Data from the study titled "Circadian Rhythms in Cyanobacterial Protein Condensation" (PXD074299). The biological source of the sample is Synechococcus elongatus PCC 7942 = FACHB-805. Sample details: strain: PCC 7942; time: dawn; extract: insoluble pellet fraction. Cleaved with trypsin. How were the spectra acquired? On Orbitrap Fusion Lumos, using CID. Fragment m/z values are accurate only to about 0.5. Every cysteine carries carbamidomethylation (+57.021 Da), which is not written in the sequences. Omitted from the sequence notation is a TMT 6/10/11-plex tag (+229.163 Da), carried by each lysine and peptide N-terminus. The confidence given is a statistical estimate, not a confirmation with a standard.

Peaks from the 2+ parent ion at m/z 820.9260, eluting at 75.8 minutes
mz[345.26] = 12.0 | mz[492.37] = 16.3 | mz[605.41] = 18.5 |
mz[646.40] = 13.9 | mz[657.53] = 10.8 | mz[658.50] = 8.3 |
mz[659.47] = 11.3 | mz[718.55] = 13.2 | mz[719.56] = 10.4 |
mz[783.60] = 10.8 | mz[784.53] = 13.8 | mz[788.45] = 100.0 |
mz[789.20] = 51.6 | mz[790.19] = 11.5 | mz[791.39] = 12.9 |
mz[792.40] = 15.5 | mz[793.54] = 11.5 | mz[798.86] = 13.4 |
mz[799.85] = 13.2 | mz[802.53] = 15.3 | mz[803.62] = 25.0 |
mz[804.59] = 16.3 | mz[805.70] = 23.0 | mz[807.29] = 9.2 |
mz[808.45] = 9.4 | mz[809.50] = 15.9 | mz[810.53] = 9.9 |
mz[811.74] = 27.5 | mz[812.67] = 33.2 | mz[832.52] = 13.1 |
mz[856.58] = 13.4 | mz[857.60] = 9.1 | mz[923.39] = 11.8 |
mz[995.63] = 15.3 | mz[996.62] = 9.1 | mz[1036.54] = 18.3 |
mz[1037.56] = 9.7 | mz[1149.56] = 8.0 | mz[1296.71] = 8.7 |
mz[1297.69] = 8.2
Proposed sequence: DFILNYPQ[+0.9840]TSGR
Confidence in the match: fairly confident, 90%
Molecular formula: C71[13C]4H114N17[15N]O23 | Precursor mass error: -2.1 ppm | Explained intensity: 34% | Backbone bonds with an ion: 6 of 11 | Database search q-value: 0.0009 | Neutral mass: 1639.837 Da
Fragment assignments:
m/z 345.26: b1
m/z 492.37: b2
m/z 605.41: b3
m/z 646.40: y6
m/z 718.55: b4
m/z 791.39: y7-H2O
m/z 792.40: y7-NH3
m/z 809.50: y7
m/z 810.53: y7 M+1
m/z 832.52: b5
m/z 923.39: y8
m/z 995.63: b6
m/z 996.62: b6 M+1
m/z 1036.54: y9
m/z 1037.56: y9 M+1
m/z 1149.56: y10
m/z 1296.71: y11
m/z 1297.69: y11 M+1